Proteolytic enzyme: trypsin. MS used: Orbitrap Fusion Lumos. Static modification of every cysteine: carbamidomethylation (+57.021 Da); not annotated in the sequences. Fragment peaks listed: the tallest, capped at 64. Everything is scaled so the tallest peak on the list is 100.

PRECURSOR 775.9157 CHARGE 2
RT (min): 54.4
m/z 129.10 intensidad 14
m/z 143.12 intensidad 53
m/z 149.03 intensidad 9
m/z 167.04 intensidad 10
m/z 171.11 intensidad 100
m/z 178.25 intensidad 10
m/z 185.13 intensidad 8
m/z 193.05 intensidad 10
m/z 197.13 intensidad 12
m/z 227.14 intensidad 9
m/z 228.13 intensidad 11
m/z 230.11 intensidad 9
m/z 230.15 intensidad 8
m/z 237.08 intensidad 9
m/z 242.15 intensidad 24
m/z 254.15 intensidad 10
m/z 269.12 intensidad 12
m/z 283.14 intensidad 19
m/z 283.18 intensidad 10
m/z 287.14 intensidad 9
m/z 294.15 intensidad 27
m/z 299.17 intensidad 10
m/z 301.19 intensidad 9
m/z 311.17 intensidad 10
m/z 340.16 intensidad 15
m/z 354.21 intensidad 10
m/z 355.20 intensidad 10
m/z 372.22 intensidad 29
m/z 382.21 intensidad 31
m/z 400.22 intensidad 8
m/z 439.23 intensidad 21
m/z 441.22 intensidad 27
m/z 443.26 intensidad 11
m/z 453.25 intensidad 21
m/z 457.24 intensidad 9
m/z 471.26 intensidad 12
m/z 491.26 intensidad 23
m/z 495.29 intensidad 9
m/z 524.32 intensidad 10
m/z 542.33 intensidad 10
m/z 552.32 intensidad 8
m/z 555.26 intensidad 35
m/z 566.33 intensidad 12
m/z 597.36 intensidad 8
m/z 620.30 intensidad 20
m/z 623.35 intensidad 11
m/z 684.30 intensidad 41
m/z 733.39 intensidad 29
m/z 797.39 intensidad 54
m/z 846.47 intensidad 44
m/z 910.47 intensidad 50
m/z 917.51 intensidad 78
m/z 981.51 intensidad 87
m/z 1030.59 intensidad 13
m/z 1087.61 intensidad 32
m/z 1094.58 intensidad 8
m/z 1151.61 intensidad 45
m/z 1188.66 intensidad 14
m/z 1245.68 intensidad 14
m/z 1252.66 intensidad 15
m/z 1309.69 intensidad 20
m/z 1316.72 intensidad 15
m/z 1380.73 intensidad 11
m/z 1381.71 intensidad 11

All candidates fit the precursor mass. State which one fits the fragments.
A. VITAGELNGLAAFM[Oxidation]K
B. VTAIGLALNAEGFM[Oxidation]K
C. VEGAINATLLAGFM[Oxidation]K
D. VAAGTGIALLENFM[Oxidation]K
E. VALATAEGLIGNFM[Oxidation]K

VAAGTGIALLENFM[Oxidation]K, listed as D. Per candidate, the matched b and y ions number 2 for A, 2 for B, 2 for C, 18 for D and 5 for E.

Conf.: 0.99
Peak assignments: 129.10 [y1-H2O], 143.12 [a2], 171.11 [b2], 185.13 [int(IA)], 230.11 [int(AGT)], 230.15 [y2-CH4SO], 242.15 [b3], 287.14 [int(AGTG)], 294.15 [y2], 299.17 [b4], 372.22 [a5], 382.21 [b5-H2O], 400.22 [b5], 439.23 [b6-H2O], 441.22 [y3], 457.24 [b6], 491.26 [y8²⁺], 552.32 [b7-H2O], 555.26 [y4], 620.30 [y5-CH4SO], 623.35 [b8-H2O], 684.30 [y5], 733.39 [y6-CH4SO], 797.39 [y6], 846.47 [y7-CH4SO], 910.47 [y7], 917.51 [y8-CH4SO], 981.51 [y8], 1030.59 [y9-CH4SO], 1087.61 [y10-CH4SO], 1094.58 [y9], 1151.61 [y10], 1188.66 [y11-CH4SO], 1245.68 [y12-CH4SO], 1252.66 [y11], 1309.69 [y12], 1316.72 [y13-CH4SO], 1380.73 [y13]